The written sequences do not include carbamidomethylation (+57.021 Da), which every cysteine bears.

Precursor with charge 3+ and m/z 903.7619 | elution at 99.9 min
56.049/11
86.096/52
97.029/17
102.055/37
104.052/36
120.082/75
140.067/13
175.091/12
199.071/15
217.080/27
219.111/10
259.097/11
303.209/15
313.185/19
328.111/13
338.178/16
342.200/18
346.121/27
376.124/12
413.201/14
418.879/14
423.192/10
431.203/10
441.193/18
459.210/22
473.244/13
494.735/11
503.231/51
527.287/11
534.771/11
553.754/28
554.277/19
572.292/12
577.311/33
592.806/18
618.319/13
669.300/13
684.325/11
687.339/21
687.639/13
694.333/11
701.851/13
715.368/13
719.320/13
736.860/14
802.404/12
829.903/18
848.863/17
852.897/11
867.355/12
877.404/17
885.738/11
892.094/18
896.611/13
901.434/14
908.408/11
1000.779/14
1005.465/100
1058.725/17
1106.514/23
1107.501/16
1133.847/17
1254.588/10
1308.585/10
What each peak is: 338.178 (y2 +YR), 577.311 (y5 +PAA), 908.408 (y8 +SED), 1005.465 (y9 +P), 503.231 (y9++), 1106.514 (y10 +T), 553.754 (y10++), 1308.585 (y12 +AM), 217.080 (b2 +ES), 346.121 (b3 +E), 459.210 (b4 +L), 572.292 (b5 +L), 736.860 (b13++), 852.897 (b15++ +MT), 901.434 (b16++ +P), 719.320 (y13-H2O++), 199.071 (b2-H2O), 328.111 (b3-H2O), 441.193 (b4-H2O), 554.277 (b5-H2O), 669.300 (b6-H2O), 102.055 (a1), 219.111 (int. AF), 342.200 (int. LLD), 86.096 (immonium L/I), 104.052 (immonium M), 120.082 (immonium F)
Possible peptides:
* ESELLDPDK(+43.01)LAFAMTPSEDPAAYR (prob. 40%)

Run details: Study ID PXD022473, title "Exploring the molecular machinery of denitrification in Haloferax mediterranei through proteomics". The analysed material came from Haloferax mediterranei ATCC 33500. The digestion used trypsin. Peptides were fragmented with CID.